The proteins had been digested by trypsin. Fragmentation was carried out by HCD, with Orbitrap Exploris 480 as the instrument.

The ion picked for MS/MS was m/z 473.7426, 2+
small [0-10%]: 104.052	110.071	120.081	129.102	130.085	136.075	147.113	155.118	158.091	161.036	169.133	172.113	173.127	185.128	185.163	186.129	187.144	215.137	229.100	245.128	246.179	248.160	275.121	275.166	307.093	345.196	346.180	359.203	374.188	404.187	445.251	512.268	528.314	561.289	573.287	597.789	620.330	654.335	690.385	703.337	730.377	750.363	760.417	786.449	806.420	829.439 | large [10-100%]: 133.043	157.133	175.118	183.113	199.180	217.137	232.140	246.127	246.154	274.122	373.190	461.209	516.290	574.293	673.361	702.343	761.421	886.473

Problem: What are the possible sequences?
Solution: C[+57.0215]LVIGGDGR, 0.99

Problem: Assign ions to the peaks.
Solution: 133.043 -> a1, 158.091 -> y1-NH3, 175.118 -> y1, 232.140 -> y2, 246.127 -> a2, 274.122 -> b2, 345.196 -> a3, 373.190 -> b3, 404.187 -> y4, 461.209 -> y5, 574.293 -> y6, 673.361 -> y7, 786.449 -> y8
Looks chimeric with: ILGNHGVDVAVNGR/3 at m/z 474.26, with 346.180 -> y3, 445.251 -> y4, 516.290 -> y5, 806.420 -> b8, 886.473 -> y9